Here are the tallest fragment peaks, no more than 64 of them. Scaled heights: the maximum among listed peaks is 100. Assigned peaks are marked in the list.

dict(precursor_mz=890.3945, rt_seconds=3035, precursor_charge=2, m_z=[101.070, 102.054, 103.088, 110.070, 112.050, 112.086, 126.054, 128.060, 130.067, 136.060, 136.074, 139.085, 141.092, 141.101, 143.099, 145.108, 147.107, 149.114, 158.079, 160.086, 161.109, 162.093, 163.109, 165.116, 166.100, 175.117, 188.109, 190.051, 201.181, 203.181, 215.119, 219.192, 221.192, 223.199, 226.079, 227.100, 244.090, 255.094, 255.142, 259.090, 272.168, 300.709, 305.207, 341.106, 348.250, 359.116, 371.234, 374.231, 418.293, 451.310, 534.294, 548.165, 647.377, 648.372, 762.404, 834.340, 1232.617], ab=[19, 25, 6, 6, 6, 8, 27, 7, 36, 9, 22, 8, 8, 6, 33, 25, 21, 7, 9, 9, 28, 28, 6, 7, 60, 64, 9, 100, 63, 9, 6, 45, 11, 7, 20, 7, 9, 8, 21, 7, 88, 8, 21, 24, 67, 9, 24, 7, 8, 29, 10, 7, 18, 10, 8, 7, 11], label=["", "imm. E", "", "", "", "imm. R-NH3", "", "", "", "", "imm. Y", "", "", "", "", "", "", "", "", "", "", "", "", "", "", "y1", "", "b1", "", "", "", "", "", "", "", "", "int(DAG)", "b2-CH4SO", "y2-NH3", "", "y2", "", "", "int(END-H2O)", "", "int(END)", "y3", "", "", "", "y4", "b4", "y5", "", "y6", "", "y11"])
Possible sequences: {"[Acetyl]-M[Oxidation]ENDAGENVDLYVPR": "secure"}
Modifications: acetylation on the N-terminus and oxidation on M1 | Formula: C74H114N20O29S | Theoretical neutral mass: 1778.7781 Da | Explained intensity: 39% | Cleavages seen: 8 of 14 | Order not fixed by the main ion series: E2-D4, A5-V9

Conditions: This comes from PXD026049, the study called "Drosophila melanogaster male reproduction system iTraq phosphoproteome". Sample organism: Drosophila melanogaster. Male reproductive systems (testis, accessory gland, ejaculatory duct and bulb) dissected; proteins extracted, digested, iTRAQ-labelled, phosphopeptides enriched with TiO2; LC-MS/MS on Q Exactive HF. Recorded for this sample: material: male reproductive system (testis, accessory gland, ejaculatory duct, ejaculatory bulb); extract: TiO2 phosphopeptide enrichment; mixed conditions: Wolbachia wMel-infected and uninfected males, 3 replicates each. Enzyme: trypsin. For these measurements the instrument was Q Exactive HF and fragmentation was done by HCD.